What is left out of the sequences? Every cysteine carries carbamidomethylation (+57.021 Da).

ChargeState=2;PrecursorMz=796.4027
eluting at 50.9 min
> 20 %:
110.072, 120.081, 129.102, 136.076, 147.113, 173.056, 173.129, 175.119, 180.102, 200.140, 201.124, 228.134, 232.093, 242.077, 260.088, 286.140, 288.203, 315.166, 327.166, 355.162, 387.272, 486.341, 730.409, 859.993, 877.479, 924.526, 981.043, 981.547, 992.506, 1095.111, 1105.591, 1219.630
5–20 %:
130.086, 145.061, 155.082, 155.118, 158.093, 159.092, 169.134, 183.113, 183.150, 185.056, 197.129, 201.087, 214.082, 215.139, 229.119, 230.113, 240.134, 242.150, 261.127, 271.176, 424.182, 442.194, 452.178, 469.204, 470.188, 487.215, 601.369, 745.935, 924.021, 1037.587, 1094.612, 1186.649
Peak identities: 175.119 is y1, 288.203 is y2, 387.272 is y3, 486.341 is y4, 601.369 is y5, 730.409 is y6, 877.479 is y7, 992.506 is y8, 1105.591 is y9, 1219.630 is y10, 173.056 is b2, 260.088 is b3, 487.215 is b5, 158.093 is y1-NH3, 271.176 is y2-NH3, 242.077 is b3-H2O, 355.162 is b4-H2O, 469.204 is b5-H2O, 470.188 is b5-NH3, 145.061 is a2, 232.093 is a3, 173.129 is internal SI-CO, 183.113 is internal SI-H2O, 200.140 is internal IN-CO, 201.124 is internal SI, 228.134 is internal IN, 229.119 is internal ID, 315.166 is internal SIN, 120.081 is immonium F
Possible identities:
* DGSINIDFEDVVLR: 99%
Modifications: none | Intensity explained: 63% | Cleavages seen: 12 of 13 | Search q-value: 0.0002 | Residues the ladder does not order: D1-G2

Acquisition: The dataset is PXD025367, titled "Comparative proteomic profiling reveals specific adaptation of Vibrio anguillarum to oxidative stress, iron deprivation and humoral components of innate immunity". Source organism: Vibrio anguillarum. The proteins were cleaved with trypsin. Acquired on Q Exactive with HCD.